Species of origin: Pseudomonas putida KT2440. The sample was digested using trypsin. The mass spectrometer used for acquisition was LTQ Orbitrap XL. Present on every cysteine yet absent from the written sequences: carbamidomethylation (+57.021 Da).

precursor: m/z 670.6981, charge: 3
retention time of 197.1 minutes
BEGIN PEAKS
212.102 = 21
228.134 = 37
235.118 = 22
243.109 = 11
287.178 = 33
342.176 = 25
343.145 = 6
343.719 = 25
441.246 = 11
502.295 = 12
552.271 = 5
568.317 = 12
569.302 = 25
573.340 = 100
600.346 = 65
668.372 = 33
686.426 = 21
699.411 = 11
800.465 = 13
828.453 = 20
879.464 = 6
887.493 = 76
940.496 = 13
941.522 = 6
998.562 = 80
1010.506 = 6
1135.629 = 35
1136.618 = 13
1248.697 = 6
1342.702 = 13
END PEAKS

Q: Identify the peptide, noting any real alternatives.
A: VQVNQVPGGMISNLANQLK
Assignment confidence: confident, 99%

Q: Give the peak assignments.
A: int. PGG at 212.102, b2 at 228.134, int. NQ at 243.109, int. QVN at 342.176, int. PGGM at 343.145, y6++ at 343.719, b4 at 441.246, y4 at 502.295, b5-NH3 at 552.271, b5 at 569.302, y5 at 573.340, b6 at 668.372, y6 at 686.426, y7 at 800.465, b9 at 879.464, y8 at 887.493, b10 at 1010.506, y13 at 1342.702